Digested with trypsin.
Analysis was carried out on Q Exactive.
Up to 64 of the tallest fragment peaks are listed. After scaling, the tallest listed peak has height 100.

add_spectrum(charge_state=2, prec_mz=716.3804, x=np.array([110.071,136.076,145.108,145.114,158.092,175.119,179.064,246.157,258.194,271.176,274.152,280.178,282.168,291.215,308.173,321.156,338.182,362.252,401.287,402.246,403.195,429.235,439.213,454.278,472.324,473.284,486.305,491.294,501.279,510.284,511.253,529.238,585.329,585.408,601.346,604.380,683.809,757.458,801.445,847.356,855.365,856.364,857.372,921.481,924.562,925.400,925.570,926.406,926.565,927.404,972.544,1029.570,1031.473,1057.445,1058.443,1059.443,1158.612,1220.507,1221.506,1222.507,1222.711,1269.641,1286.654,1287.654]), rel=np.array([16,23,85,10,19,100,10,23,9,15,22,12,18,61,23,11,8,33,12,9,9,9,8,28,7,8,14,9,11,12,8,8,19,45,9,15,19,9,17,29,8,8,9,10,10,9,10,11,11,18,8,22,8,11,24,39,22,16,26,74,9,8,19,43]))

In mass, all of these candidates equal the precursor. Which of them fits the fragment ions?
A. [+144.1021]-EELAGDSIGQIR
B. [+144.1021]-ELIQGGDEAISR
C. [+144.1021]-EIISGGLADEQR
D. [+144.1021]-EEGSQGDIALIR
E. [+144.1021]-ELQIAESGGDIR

Best fit: D

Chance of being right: 99%
Marked peaks: 145.108 intact tag, 158.092 y1-NH3+, 175.119 y1+, 246.157 a1+, 271.176 y2-NH3+, 274.152 b1+, 401.287 y3+, 403.195 b2+, 472.324 y4+, 529.238 b4-H2O+, 585.408 y5+, 757.458 y7+, 847.356 b7+, 972.544 y9+, 1029.570 y10+, 1031.473 b9+, 1158.612 y11+